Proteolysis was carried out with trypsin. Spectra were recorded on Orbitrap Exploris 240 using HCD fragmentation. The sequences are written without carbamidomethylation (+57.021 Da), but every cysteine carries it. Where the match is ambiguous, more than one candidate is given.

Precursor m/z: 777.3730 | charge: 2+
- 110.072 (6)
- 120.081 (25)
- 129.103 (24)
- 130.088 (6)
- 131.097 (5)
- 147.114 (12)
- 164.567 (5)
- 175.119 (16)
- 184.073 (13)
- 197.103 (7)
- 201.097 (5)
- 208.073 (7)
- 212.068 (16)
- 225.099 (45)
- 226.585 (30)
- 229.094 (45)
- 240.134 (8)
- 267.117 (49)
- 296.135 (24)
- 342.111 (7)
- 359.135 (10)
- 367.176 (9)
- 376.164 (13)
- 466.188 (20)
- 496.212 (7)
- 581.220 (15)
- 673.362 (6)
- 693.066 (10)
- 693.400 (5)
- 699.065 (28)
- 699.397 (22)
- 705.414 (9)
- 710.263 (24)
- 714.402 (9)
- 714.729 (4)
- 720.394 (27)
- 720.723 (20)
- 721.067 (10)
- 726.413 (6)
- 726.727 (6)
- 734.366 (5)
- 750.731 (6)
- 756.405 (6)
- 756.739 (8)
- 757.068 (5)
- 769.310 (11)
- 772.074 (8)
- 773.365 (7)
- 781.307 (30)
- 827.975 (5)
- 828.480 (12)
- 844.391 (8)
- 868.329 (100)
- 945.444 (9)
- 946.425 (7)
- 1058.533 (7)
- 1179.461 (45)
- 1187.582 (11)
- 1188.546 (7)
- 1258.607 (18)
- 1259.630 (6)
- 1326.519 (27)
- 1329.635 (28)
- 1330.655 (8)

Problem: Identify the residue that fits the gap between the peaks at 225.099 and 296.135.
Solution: Between the peaks lies a gap of 71.036, matching alanine (A), for which the residue mass is 71.037.

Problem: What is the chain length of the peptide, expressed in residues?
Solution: Residue count: 14.

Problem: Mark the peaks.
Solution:
  110.072 imm(H)
  175.119 y1
  197.103 a2
  225.099 b2
  296.135 b3
  367.176 b4
  496.212 b5
  773.365 y6
  844.391 y7
  945.444 y8
  1058.533 y9
  1187.582 y10
  1258.607 y11
  1329.635 y12

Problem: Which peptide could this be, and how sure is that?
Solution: SHAAELTAGYYNTR (confidence 0.99)